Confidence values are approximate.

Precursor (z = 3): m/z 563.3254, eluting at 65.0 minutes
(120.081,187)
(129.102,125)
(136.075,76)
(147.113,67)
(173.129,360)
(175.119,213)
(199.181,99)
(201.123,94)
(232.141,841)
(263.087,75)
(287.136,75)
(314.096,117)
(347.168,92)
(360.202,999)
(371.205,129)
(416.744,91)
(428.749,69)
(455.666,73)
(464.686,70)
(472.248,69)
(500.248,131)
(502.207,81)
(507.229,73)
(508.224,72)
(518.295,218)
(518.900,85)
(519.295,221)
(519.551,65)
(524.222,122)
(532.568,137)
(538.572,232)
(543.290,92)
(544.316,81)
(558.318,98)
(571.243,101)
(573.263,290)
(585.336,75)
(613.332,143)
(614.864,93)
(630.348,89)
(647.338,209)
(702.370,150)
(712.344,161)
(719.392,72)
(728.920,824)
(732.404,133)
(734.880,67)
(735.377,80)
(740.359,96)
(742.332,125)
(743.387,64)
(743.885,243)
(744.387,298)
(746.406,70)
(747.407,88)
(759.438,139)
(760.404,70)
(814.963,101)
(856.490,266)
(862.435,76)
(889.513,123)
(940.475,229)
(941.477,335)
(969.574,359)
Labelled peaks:
* 175.119 = y(1)
* 232.141 = y(2)
* 347.168 = y(3)
* 759.438 = y(7)
* 856.490 = y(8)
* 428.749 = y(8)²⁺
* 969.574 = y(9)
* 719.392 = b(6)
* 360.202 = b(6)²⁺
* 416.744 = b(7)²⁺
* 558.318 = b(10)²⁺
* 614.864 = b(11)²⁺
* 728.920 = b(13)²⁺
* 702.370 = b(6)-NH3
Peptide call: RRPPPDLPSVLLDGR
ID confidence: 0.99
Calculated mass: 1686.9529 Da
Precursor mass error: +0.8 ppm
Intensity explained: 40%
Bond coverage: 8 of 14
Taxon: Pisum sativum
Neutral mass: 1686.954 Da
Stretches of unproven order: R1-D6, S9-V10

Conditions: The sample analysed here came from Lathyrus oleraceus. Sample details: material: chloroplast membrane fraction; extract: sucrose gradient membrane fraction, in-gel tryptic digest. The peptides result from digestion with trypsin. Measured on Orbitrap Eclipse.